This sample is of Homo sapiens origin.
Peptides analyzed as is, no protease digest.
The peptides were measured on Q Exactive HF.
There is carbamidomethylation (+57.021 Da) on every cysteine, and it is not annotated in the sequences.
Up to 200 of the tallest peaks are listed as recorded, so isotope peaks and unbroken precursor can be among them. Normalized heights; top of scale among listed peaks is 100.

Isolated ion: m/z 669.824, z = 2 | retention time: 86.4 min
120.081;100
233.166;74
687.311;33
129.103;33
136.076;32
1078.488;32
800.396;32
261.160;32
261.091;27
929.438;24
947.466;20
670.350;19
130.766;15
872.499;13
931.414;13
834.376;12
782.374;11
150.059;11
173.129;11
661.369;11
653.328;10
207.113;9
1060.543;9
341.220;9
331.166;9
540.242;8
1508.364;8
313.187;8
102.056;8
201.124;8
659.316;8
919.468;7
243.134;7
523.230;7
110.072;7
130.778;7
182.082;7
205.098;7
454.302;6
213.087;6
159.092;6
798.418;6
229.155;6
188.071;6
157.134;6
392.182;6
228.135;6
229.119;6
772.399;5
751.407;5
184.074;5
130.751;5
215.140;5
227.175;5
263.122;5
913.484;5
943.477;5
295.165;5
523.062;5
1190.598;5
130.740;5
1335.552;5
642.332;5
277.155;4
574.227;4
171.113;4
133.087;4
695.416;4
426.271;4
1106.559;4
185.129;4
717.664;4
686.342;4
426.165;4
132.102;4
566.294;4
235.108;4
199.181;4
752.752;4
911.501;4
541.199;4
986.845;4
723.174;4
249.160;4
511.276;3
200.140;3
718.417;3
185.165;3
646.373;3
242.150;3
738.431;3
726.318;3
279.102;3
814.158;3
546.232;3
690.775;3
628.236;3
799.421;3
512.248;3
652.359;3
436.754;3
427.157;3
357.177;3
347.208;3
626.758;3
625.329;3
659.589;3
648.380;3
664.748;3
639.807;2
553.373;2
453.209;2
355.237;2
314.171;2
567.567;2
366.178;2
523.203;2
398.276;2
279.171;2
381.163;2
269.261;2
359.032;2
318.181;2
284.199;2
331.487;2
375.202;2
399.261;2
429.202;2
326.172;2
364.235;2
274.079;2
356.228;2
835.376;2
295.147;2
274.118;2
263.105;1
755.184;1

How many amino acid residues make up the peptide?
The peptide has 11 residues.

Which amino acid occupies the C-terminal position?
The residue is methionine (M).

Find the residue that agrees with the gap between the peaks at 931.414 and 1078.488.
Gap: 147.074 | Match: phenylalanine (F) | Residue mass: 147.068

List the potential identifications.
FLFSSDHLIEM
Confidence: 0.99
Also possible: none found

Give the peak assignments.
immonium E	102.056
immonium H	110.072
immonium F	120.081
y1	150.059
a2	233.166
y2-H2O	261.091
b2	261.160
y2	279.102
internal-HLI	364.235
internal-DHL	366.178
y3	392.182
internal-SSDH	427.157
internal-SDHL	453.209
y5	642.332
b7	834.376
b7 isotope	835.376
a8	919.468
b8-H2O	929.438
y8	931.414
b8	947.466
b9	1060.543
y9	1078.488